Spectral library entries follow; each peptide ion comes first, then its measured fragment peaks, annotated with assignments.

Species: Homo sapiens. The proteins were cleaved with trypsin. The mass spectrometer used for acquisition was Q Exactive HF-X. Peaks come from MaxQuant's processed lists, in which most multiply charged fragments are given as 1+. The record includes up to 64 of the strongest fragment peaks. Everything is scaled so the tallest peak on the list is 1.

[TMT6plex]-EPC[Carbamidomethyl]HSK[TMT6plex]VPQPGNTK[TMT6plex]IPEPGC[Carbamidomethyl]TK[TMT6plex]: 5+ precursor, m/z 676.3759
m=110.071;h=0.10(immonium H)  m=112.051;h=0.05  m=115.087;h=0.03  m=136.062;h=0.08
m=152.057;h=0.04  m=155.082;h=0.05(internal-PG)  m=198.124;h=0.03(internal-PQ-28)  m=199.108;h=0.03(internal-PE-28)
m=226.119;h=0.06(internal-PQ)  m=227.103;h=0.03(internal-PE)  m=230.170;h=0.19(intact tag)  m=230.177;h=0.02
m=330.060;h=0.02  m=359.213;h=0.09(b1)  m=376.276;h=0.11(y1)  m=477.324;h=0.18(y2)
m=591.091;h=0.02  m=616.297;h=0.10(b3)  m=637.356;h=0.11(y3)  m=694.377;h=0.20(y4)
m=697.394;h=0.02(b8^2)  m=725.361;h=0.08(a4)  m=727.432;h=0.14(internal-PGNTK[TMT6plex])  m=744.430;h=0.03(y9^2)
m=753.356;h=0.07(b4)  m=791.430;h=0.61(y5)  m=812.392;h=0.02(a5)  m=812.521;h=0.02
m=840.389;h=0.11(b5)  m=840.515;h=0.10(internal-PGNTK[TMT6plex]I)  m=1017.526;h=0.22(y7)  m=1066.615;h=0.06
m=1074.619;h=0.02  m=1169.652;h=0.04(a6)  m=1179.640;h=0.03(b6-18)  m=1197.647;h=0.56(b6)
m=1250.710;h=0.03  m=1258.743;h=0.05  m=1268.721;h=0.31(a7)  m=1278.709;h=0.03(b7-18)
m=1296.716;h=1.00(b7)  m=1393.772;h=0.04(b8)  m=1410.793;h=0.07  m=1493.832;h=0.27(a9)
m=1503.816;h=0.07(b9-18)  m=1521.827;h=0.68(b9)  m=1588.913;h=0.06(y10)  m=1675.902;h=0.05(b11)
m=1702.958;h=0.08(y11)  m=1759.977;h=0.08(y12)  m=1789.945;h=0.03(b12)  m=1840.017;h=0.02(y13-17)
m=1857.034;h=0.44(y13)  m=2027.182;h=0.26  m=2082.144;h=0.04(y15)  m=2213.210;h=0.02
m=2231.229;h=0.07(b14-17)  m=2248.253;h=0.29(b14)  m=2333.342;h=0.08(a15)  m=2344.305;h=0.05(b15-17)
m=2361.342;h=0.20(b15)  m=2559.432;h=0.06(a17)  m=2570.405;h=0.05(b17-17)  m=2587.430;h=0.20(b17)
How sure: 0.99

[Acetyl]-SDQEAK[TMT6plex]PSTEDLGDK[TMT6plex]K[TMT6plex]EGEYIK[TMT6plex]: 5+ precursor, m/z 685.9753
m=110.071;h=0.15  m=133.061;h=0.04  m=136.076;h=0.12(immonium Y)  m=160.043;h=0.05
m=175.119;h=0.04  m=178.053;h=0.78  m=180.049;h=0.18  m=210.025;h=0.18
m=212.021;h=0.09  m=227.066;h=0.09(b2-18)  m=230.170;h=0.37(intact tag)  m=244.093;h=0.12
m=260.041;h=0.08  m=262.036;h=0.07  m=262.103;h=0.05  m=313.243;h=0.04
m=330.270;h=0.05  m=356.108;h=0.03(b3-17)  m=373.135;h=0.06(b3)  m=376.275;h=0.11(y1)
m=386.260;h=0.06  m=429.302;h=0.14  m=502.178;h=0.07(b4)  m=539.338;h=0.05
m=558.345;h=0.16(internal-EAK[TMT6plex])  m=577.354;h=0.09  m=598.413;h=0.10  m=610.377;h=0.05
m=631.352;h=0.05  m=668.392;h=0.03  m=714.413;h=0.12  m=747.435;h=0.05
m=766.393;h=0.03  m=784.404;h=0.03  m=804.528;h=0.03  m=832.524;h=0.06(y8-18^2)
m=847.427;h=0.07  m=877.477;h=0.04  m=918.463;h=0.06  m=930.475;h=0.03(b6)
m=960.514;h=0.04  m=960.581;h=0.03  m=978.525;h=0.05  m=1078.495;h=0.07
m=1151.682;h=0.04  m=1179.544;h=0.08  m=1371.784;h=0.59  m=1682.045;h=0.22(y8)
m=1854.095;h=0.04(y10)  m=1899.118;h=0.04  m=1967.178;h=0.20(y11)  m=2026.274;h=0.10
m=2038.002;h=0.06  m=2055.248;h=0.21  m=2082.206;h=0.05(y12)  m=2211.247;h=0.03(y13)
m=2312.295;h=0.10(y14)  m=2340.255;h=0.20  m=2399.326;h=0.13(y15)  m=2478.371;h=0.07(y16-18)
m=2496.381;h=1.00(y16)  m=2853.635;h=0.14(y17)  m=2924.672;h=0.09(y18)  m=3053.716;h=0.04(y19)
How sure: 0.98

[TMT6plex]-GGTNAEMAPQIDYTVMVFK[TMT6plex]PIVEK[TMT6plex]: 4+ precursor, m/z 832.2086
m=102.055;h=0.08(immonium E)  m=104.053;h=0.14(immonium M)  m=110.071;h=0.14  m=115.087;h=0.10
m=120.081;h=0.07(immonium F)  m=136.076;h=0.17(immonium Y)  m=175.119;h=0.06  m=198.124;h=0.08(internal-PQ-28)
m=213.250;h=0.10  m=213.259;h=0.05  m=226.119;h=0.57(internal-PQ)  m=230.170;h=0.54(intact tag)
m=313.244;h=0.05  m=339.203;h=0.12(internal-PQI)  m=376.276;h=0.27(y1)  m=386.261;h=0.06
m=445.260;h=0.06(b3)  m=454.230;h=0.28(internal-PQID)  m=505.318;h=0.06(y2)  m=538.297;h=0.05
m=559.304;h=0.16(b4)  m=574.313;h=0.07  m=575.315;h=0.09  m=602.345;h=0.06(a5)
m=604.385;h=0.13(y3)  m=620.362;h=0.05  m=630.341;h=0.26(b5)  m=644.345;h=0.05
m=645.348;h=0.18  m=646.352;h=0.35  m=719.388;h=0.07  m=731.388;h=0.09(a6)
m=735.444;h=0.07(internal-MVFK[TMT6plex])  m=759.384;h=1.00(b6)  m=783.421;h=0.06  m=814.525;h=0.71(y5)
m=862.429;h=0.07(a7)  m=890.425;h=0.54(b7)  m=894.469;h=0.05  m=912.466;h=0.27
m=933.466;h=0.06(a8)  m=961.462;h=0.82(b8)  m=1011.535;h=0.13  m=1041.535;h=0.10
m=1154.620;h=0.08  m=1171.781;h=0.21(y6)  m=1186.571;h=0.07(b10)  m=1318.850;h=0.35(y7)
m=1388.730;h=0.06  m=1417.918;h=0.18(y8)  m=1485.785;h=0.13  m=1548.948;h=0.05
m=1548.960;h=0.47(y9)  m=1648.028;h=0.23(y10)  m=1749.073;h=0.24(y11)  m=1846.987;h=0.08
m=1912.137;h=0.17(y12)  m=2027.163;h=0.23(y13)  m=2140.251;h=0.18(y14)  m=2365.360;h=0.07(y16)
m=2411.391;h=0.05  m=2494.124;h=0.14  m=2495.580;h=0.12  m=3212.710;h=0.23
How sure: 0.99